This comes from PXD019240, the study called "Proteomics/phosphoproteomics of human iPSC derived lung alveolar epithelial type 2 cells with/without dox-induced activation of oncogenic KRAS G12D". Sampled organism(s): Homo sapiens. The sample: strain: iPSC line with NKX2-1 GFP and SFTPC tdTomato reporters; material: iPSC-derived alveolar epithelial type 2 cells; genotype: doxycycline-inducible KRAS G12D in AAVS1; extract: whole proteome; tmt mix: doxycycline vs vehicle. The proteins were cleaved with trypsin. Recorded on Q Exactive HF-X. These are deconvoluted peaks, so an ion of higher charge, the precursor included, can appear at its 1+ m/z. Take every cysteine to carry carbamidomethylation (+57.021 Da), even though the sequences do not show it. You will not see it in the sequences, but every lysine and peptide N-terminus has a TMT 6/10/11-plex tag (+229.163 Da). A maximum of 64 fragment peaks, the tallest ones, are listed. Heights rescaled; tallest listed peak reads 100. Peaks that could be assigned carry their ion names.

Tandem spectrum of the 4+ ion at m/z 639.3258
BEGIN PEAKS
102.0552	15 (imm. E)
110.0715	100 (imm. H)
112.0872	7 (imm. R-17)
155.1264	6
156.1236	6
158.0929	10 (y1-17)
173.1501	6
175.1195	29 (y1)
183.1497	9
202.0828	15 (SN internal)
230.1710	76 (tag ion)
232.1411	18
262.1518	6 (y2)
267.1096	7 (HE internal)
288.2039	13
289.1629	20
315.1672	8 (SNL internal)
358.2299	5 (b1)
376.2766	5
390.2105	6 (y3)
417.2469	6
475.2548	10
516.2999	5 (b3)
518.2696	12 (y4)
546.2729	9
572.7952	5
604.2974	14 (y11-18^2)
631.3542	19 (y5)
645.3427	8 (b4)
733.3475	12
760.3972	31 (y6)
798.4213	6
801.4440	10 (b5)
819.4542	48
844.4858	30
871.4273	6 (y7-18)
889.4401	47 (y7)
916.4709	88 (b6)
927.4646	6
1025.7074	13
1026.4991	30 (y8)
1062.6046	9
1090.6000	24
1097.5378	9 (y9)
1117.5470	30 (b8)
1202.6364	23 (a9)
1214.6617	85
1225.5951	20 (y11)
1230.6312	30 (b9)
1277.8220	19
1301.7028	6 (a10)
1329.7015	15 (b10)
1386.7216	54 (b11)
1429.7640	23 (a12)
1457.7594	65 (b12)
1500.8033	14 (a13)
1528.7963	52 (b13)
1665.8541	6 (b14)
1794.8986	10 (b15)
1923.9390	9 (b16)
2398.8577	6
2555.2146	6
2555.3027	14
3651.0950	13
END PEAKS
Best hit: QSAERN[+0.9840]SNLVGAAHEELQQSR (prob. 85%) / QSAERNSN[+0.9840]LVGAAHEELQQSR (prob. 10%)
PTMs: deamidation on N6
Molecular formula: C101[13C]4H173N34[15N]O39
Mass error: +0.3 ppm
Intensity explained: 69%
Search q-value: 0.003
Protein match: Prelamin-A/C (LMNA, P02545)
Observed mass: 2553.274 Da
Residues the ladder does not order: S2-A3, S7-N8